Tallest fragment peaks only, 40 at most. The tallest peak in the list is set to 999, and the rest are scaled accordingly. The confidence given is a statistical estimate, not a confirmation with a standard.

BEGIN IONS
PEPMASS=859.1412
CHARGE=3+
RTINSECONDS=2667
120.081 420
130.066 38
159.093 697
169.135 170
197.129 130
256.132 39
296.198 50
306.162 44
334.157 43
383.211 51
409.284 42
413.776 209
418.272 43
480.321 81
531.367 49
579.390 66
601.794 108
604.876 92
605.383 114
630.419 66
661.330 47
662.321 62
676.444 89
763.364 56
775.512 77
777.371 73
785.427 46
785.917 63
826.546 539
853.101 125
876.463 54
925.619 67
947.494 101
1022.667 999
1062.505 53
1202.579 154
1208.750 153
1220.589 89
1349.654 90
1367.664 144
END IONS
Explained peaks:
120.081 → immonium F
159.093 → immonium W
169.135 → internal-PV-CO
197.129 → internal-PV
256.132 → b3-H2O
296.198 → internal-VPV
306.162 → internal-FW-CO
334.157 → internal-FW
383.211 → internal-WPV
409.284 → internal-PVVL
413.776 → y8(2+)
418.272 → y4
480.321 → internal-PVVLA
579.390 → internal-PVVLAV
601.794 → b12-H2O(2+)
604.876 → y11(2+)
630.419 → y6
662.321 → b6
763.364 → b7
777.371 → b14(2+)
826.546 → y8
876.463 → b8
925.619 → y9
947.494 → b9
1022.667 → y10
1062.505 → b10
1202.579 → b12-H2O
1208.750 → y11
1220.589 → b12
1349.654 → b13-H2O
1367.664 → b13
Interpretation: SSVEKMTLADGTFWPVPVVLAVTK 0.99
Molecular formula: C119H191N27O34S
Precursor error: +9.7 ppm
Explained intensity: 89%
Backbone bonds with an ion: 12 of 23
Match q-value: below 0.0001
Measured neutral mass: 2574.402 Da
Order not fixed by the main ion series: S1-M6, G11-T12, P17-V18, V19-L20, A21-K24

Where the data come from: Mid-exponential cells pelleted, sonicated, reduced (DTT), urea-denatured, acrylamide-alkylated, protein aggregation capture on magnetic beads, on-bead trypsin digestion, C8 cleanup; label-free nLC-MS/MS on Orbitrap Exploris 480. Sample details: material: cells; genotype: wild type; treatment: electron donor: ethanol; dose: 20 mM; medium: sulfate basal medium with cobalt and vitamin B12; time: mid-exponential phase. The peptides result from digestion with trypsin. Spectra were recorded on Orbitrap Exploris 480 using HCD fragmentation.